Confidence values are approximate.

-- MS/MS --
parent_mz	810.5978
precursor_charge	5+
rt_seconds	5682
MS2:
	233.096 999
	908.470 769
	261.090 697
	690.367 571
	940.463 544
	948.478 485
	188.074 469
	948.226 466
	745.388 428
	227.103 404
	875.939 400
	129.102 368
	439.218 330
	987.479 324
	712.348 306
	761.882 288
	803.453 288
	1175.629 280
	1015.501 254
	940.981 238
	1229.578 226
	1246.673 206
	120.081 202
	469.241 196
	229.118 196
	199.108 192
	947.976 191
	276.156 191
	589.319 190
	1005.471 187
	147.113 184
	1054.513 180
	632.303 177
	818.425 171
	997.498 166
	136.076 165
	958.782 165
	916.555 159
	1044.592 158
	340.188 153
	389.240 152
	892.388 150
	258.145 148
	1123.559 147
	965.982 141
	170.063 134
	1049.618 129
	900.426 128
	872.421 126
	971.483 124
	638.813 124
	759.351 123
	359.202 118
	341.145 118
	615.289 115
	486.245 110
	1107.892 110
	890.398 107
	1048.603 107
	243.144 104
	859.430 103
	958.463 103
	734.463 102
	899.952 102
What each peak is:
m/z 147.113: y1
m/z 276.156: y2
m/z 389.240: y3
m/z 589.319: y5
m/z 690.367: y6
m/z 803.453: y7
m/z 1044.592: y9
m/z 1175.629: y10
m/z 1246.673: y11
m/z 908.470: y16^2
m/z 965.982: y17^2
m/z 1123.559: y20^2
m/z 1015.501: y27^3
m/z 261.090: b2
m/z 892.388: b7
m/z 1005.471: b8
m/z 958.782: b25^3
m/z 129.102: y1-H2O
m/z 258.145: y2-H2O
m/z 899.952: y16-NH3^2
m/z 233.096: a2
m/z 199.108: int EP-CO
m/z 227.103: int EP
m/z 229.118: int LD
m/z 243.144: int NK
m/z 340.188: int LPE
m/z 341.145: int PEN
m/z 469.241: int PENK
m/z 632.303: int PENKY
m/z 745.388: int PENKYL
m/z 120.081: imm F
m/z 136.076: imm Y
Ranked matches:
  MEPENKYLPELMAEKDSLDPSFTHAMQLLTAEIEK [high]
Mods: none | Chemical formula: C178H282N42O59S3 | Explained intensity: 56% | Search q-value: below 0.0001 | From protein: KH domain-containing, RNA-binding, signal transduction-associated protein 1 (KHDRBS1, Q07666) | Position in protein: 97-131 | Observed mass: 4047.953 Da | Order not fixed by the main ion series: M1-E2, P3-Y7, P9-K15, D16-L18, P20-H24, Q27-L28, A31-E32

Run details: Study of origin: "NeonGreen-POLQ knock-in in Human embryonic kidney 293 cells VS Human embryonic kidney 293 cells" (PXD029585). The analysed material came from Homo sapiens. The proteins had been digested by trypsin. Which instrument and fragmentation? Orbitrap Exploris 480 and HCD.